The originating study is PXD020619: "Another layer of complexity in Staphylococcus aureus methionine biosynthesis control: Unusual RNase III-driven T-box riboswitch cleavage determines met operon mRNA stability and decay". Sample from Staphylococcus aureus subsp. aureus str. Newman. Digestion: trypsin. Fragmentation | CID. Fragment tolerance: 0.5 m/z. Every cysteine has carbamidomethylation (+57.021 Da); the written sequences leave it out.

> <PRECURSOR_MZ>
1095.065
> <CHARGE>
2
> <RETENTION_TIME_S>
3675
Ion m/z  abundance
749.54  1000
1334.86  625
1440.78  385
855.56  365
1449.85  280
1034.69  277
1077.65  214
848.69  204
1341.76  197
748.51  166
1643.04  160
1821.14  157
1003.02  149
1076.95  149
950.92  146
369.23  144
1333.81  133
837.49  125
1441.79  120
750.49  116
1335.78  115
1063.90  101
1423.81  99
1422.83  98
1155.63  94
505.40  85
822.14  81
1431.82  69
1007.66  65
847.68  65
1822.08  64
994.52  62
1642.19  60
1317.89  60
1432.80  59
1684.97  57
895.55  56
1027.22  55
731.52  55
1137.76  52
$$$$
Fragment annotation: y3+ +PSR(+10) 369.23, y4+ +K(+8) 505.40, y6+ +PF 749.54, y7+ +V 848.69, y9+ +GE 1034.69, y12+ +GNE 1334.86, y13+ +D 1449.85, y15+ +GK(+8) 1643.04, y15++ 822.14, b8+ 855.56, b11+ +GNE 1155.63, b13+ +GE 1341.76, b14+ +V 1440.78, b16+ +PF 1684.97, b17+ +K(+8) 1821.14, y6-H2O+ 731.52, y12-NH3+ 1317.89, y13-H2O+ 1431.82, b8-H2O+ 837.49, b9-NH3+ 895.55, b11-H2O+ 1137.76, b14-H2O+ 1422.83, b14-NH3+ 1423.81, y18++ or b19++ 1003.02, y6+ 13C 750.49, y12+ 13C 1335.78, b14+ 13C 1441.79, b17+ 13C 1822.08
Interpretation: ALSQFGK(+8)DGNEGEVPFK(+8)PSR(+10) - 0.99
Mods: a heavy SILAC label on K7, a heavy SILAC label on K17 and a heavy SILAC label on R20 | Monoisotopic mass: 2188.1123 Da | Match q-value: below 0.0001 | Protein match: Aconitate hydratase A (acnA, P63433) | Organism: Staphylococcus aureus | Observed mass: 2188.115 Da | Order taken from the database: A1-F5, G6-K7, G9-E11, G12-E13, P15-F16, P18-R20